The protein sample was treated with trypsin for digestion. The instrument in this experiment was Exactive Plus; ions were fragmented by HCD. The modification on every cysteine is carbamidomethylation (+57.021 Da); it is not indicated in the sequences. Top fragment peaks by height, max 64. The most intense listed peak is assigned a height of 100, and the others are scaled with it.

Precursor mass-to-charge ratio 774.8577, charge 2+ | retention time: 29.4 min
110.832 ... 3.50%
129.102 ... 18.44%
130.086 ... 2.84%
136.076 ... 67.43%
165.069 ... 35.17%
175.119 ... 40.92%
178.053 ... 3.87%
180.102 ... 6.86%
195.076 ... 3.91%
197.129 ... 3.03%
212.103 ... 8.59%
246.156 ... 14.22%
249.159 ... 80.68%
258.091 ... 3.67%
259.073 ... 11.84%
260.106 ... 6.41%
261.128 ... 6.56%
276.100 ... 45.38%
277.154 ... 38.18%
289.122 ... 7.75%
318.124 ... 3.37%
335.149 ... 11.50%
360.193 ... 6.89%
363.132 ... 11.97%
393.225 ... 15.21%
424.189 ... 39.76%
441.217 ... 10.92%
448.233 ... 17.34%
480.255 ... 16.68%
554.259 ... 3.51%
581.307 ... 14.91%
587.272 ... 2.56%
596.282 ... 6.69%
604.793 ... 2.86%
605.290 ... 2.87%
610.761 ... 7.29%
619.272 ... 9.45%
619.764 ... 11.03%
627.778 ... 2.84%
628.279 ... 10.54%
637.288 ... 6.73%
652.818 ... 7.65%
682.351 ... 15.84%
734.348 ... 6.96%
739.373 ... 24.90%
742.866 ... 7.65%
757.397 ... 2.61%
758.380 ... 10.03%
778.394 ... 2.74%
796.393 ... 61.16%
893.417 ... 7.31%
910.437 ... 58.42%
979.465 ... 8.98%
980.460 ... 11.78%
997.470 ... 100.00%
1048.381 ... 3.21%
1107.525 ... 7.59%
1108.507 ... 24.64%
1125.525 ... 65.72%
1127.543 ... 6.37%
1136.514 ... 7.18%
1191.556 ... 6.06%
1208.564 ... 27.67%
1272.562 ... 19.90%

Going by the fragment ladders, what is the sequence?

Precursor neutral mass is 1547.701 Da (m/z 774.8577, charge state 2+).

y fragments, read from the C-terminus, starting with one water and one proton (19.018):
y1 175.119: +156.101 = R
y2 246.156: +71.037 = A
y3 393.225: +147.069 = F
y4 480.255: +87.030 = S
y5 581.307: +101.052 = T
y6 682.351: +101.044 = T
y7 739.373: +57.022 = G
y8 796.393: +57.020 = G
y9 910.437: +114.044 = N
y10 997.470: +87.033 = S
y11 1125.525: +128.055 = Q
y12 1272.562: +147.037 = M(+15.99)
The whole peptide (MH+) lies 276.15 above the last y ion, matching a gap that may be L/I + Y (this step gives no order)

b ladder, read from the N-terminal end, beginning with a proton (1.007):
b2 277.154: +276.147 = a gap that may be L/I + Y (this step gives no order)
b3 424.189: +147.035 = M(+15.99)

Result: (276.147 Da)M[Oxidation]QSNGGTTSFAR, incomplete where a mass is shown.

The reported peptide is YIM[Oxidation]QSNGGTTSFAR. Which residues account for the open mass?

YI weighs 276.147, for the gap of 276.147.
Total: 1547.704 Da calculated, 1547.701 Da from the precursor.

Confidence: 99%
Fragment matches: y1 175.12, y2 246.16, y3 393.23, y4 480.26, y5 581.31, y6 682.35, y7 739.37, y8 796.39, y9 910.44, y10 997.47, y11 1125.53, y12 1272.56, b2 277.15, b3 424.19, y9-NH3 893.42, y10-H2O 979.47, y11-H2O 1107.53, y11-NH3 1108.51, y11-H2O^2 554.26, y12-CH4SO 1208.56, y12-H2O^2 627.78, b3-CH4SO 360.19, a2 249.16, internal IM[Oxidation] 261.13, internal M[Oxidation]Q 276.10, internal M[Oxidation]QS 363.13, imm Y 136.08